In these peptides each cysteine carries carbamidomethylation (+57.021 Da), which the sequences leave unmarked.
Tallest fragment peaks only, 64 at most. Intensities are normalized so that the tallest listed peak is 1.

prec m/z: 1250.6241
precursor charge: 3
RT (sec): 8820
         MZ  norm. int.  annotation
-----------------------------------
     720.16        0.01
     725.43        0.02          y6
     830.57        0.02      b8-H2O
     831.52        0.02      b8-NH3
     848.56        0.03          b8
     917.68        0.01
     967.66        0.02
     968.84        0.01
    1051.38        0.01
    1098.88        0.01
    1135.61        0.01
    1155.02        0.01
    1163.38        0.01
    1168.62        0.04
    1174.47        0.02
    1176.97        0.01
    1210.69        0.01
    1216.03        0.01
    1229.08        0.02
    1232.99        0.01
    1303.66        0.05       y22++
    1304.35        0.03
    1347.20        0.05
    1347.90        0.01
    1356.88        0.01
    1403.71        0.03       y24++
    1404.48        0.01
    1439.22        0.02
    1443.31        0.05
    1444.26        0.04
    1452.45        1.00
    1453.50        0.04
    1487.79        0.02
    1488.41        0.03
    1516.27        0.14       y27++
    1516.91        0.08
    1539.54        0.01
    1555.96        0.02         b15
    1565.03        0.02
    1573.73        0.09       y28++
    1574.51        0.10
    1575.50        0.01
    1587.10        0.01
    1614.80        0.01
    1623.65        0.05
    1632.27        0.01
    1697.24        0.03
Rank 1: TEQFVDGAPLSPAEIQEEISHYLLDIENANLQR(+10) [85%]
PTMs: a heavy SILAC label on R33
Calculated monoisotopic mass: 3748.8460 Da
Error: +1.2 ppm
Matched intensity: 19%
Bonds covered: 7 of 32
Protein: Cmp binding factor 1 (NWMN_1734, A0A0H3KHB0)
Protein positions: 97-129
Order not shown by the fragments: T1-V5, G7-A8, L10-S11, P12-I15, Q16-E27, N28-R33

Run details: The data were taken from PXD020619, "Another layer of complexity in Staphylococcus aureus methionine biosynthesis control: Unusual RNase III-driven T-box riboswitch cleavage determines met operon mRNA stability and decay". Derived from Staphylococcus aureus subsp. aureus str. Newman. enzyme=trypsin. Fragmentation by CID. Fragment masses are of low resolution, good to about 0.5 m/z.